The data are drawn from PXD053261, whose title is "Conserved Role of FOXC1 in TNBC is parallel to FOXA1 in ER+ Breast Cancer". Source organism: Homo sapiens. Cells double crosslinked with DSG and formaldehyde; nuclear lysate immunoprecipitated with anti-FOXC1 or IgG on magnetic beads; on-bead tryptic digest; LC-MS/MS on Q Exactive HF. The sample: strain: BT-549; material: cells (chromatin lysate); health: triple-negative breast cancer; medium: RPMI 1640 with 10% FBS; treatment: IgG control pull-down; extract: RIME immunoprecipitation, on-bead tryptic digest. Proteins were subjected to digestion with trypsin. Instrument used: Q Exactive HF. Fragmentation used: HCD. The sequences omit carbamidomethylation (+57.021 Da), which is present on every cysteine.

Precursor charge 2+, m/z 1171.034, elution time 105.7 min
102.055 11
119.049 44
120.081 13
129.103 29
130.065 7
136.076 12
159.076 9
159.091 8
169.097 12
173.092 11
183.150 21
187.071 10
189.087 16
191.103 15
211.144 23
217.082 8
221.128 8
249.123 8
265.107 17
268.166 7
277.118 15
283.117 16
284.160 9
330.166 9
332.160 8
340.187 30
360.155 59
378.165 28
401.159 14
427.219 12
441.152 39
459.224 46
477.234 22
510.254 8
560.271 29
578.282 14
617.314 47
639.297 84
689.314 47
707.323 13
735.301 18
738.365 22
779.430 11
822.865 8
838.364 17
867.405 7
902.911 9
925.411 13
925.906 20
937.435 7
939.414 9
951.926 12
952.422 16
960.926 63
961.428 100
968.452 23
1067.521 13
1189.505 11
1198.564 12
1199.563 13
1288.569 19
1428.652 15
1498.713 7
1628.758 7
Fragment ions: [(1198.564, "y12"), (738.365, "b7"), (867.405, "b8"), (968.452, "b9"), (1199.563, "b12"), (939.414, "y9-17"), (102.055, "imm. E")]
Rank 1: QSGTRHAETSSGGQAASSHEQAR selected as M+1
Confidence: 0.60
Observed mass: 2340.053 Da (M+1 peak)